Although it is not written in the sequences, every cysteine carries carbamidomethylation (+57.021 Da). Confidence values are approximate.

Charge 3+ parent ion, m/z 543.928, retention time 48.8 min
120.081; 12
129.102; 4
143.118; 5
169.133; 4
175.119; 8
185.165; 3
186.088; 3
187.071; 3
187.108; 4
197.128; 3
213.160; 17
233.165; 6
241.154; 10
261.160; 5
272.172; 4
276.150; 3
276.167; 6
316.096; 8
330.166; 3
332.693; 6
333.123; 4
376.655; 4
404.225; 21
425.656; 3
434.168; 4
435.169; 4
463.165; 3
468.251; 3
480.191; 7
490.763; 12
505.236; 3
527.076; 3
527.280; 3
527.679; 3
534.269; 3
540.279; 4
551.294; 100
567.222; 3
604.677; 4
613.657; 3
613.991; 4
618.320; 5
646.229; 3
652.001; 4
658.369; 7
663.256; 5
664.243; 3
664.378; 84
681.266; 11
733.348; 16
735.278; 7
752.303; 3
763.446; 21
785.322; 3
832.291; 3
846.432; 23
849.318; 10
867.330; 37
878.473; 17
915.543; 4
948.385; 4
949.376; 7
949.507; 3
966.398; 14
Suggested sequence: QGM[Oxidation]FSNADVLFQTR (prob. 99%)
Mods: oxidation on M3; Formula: C70H108N20O23S; Theoretical neutral mass: 1628.7617 Da; Bond coverage: 12 of 13; Neutral mass: 1628.762 Da
Identified fragments:
- imm. F, 120.081
- y1, 175.119
- VL-CO internal, 185.165
- b2, 186.088
- AD internal, 187.071
- VL internal, 213.160
- LF-CO internal, 233.165
- LF internal, 261.160
- y4 2+, 276.150
- y2, 276.167
- b3-NH3, 316.096
- y5 2+, 332.693
- b3, 333.123
- y3, 404.225
- b4-NH3, 463.165
- b4, 480.191
- y4-NH3, 534.269
- y4, 551.294
- b5, 567.222
- b6-H2O, 663.256
- b6-NH3, 664.243
- y5, 664.378
- b6, 681.266
- b7-NH3, 735.278
- b7, 752.303
- y6, 763.446
- b8-H2O, 849.318
- b8, 867.330
- y7, 878.473
- b9-H2O, 948.385
- b9-NH3, 949.376
- y8, 949.507
- b9, 966.398

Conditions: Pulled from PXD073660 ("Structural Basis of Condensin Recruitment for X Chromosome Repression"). The sample comes from Caenorhabditis elegans. Conditions of this sample: treatment: BS3 cross-linking; dose: 0.5 mM BS3; extract: in-gel trypsin digest of cross-linked bands. Proteins were subjected to digestion with trypsin. Measurements were performed with Orbitrap Ascend as the instrument.